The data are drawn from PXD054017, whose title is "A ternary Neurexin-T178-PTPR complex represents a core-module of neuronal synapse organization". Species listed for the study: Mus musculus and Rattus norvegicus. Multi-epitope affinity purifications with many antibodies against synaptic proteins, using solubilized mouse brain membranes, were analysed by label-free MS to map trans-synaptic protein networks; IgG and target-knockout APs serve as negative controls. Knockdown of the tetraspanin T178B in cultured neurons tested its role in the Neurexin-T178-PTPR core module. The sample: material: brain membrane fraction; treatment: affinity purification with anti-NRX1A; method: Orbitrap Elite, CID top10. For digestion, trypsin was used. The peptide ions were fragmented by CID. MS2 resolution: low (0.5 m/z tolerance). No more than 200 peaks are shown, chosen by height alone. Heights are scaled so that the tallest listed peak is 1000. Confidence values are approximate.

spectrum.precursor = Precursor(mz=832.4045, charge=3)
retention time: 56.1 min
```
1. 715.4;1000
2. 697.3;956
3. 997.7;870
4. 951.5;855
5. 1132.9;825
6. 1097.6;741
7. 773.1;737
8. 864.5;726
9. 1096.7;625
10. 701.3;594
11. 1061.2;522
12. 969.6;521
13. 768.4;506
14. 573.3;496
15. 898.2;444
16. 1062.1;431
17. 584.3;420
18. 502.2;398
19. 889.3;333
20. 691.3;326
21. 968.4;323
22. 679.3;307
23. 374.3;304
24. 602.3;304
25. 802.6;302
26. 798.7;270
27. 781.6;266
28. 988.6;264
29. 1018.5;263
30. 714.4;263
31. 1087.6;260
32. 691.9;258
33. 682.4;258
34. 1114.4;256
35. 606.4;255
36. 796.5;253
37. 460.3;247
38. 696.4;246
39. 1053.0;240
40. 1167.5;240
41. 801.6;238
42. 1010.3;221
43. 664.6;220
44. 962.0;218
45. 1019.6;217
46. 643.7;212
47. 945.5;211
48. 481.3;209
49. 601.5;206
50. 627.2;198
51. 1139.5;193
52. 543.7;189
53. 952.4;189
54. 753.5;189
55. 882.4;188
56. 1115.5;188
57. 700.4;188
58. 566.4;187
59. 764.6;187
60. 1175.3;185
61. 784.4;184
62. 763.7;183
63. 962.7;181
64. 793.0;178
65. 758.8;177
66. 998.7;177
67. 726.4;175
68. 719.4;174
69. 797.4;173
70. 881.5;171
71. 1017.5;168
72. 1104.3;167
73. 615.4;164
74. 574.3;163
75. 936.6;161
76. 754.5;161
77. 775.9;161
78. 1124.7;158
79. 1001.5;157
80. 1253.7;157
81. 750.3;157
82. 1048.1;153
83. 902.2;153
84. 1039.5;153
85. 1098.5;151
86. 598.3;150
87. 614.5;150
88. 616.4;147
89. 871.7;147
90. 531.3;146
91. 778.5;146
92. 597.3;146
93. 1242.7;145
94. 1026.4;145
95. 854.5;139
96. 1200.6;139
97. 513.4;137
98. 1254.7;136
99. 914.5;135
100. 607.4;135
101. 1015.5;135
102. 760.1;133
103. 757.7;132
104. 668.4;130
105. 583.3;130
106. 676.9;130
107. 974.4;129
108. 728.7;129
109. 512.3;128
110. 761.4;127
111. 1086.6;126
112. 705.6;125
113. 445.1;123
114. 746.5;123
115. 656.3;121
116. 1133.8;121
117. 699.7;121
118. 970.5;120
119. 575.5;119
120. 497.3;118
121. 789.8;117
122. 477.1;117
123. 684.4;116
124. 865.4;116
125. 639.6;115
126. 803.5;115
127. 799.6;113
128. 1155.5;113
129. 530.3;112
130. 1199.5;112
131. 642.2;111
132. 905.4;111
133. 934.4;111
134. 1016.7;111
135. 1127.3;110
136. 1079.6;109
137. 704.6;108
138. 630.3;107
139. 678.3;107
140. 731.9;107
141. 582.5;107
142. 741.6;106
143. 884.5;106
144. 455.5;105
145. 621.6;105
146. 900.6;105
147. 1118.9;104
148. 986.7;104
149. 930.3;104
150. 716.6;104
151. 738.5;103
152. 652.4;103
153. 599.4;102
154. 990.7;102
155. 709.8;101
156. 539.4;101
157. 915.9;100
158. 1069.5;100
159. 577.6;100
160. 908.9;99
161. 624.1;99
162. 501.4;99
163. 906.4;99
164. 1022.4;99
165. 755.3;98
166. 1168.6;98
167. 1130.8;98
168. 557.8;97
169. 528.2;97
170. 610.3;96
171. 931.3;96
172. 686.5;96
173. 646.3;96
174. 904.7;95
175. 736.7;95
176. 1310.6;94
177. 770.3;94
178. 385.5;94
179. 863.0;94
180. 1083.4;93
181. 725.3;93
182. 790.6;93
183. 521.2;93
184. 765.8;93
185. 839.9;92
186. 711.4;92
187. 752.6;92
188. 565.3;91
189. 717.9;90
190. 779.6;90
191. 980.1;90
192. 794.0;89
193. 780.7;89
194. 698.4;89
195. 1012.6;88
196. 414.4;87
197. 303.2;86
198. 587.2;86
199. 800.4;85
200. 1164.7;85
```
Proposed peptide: GQWRPVSVEDVGAYSYQAGAAAGR - 0.99
Matched intensity: 21%; Cleavages seen: 14 of 23; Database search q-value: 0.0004; Source protein: Brain-enriched guanylate kinase-associated protein (Begain, Q68EF6); Organism: Mus musculus; Residues whose order the peaks leave open: G1-Q2, W3-R4, P5-E9, D10-V11, G19-A20, G23-R24
Peak labels: 303.2 = y3, 374.3 = y4, 502.2 = y6, 528.2 = b4, 573.3 = y7, 574.3 = y7 iso1, 691.3 = b13^2+, 701.3 = y8, 773.1 = b14^2+, 864.5 = y9, 865.4 = y9 iso1, 898.2 = b16^2+, 951.5 = y10, 952.4 = y10 iso1, 962.0 = b17^2+, 997.7 = b18^2+, 1039.5 = b9, 1132.9 = b22^2+, 1155.5 = y22^2+, 1253.7 = b11, 1254.7 = b11 iso1, 1310.6 = b12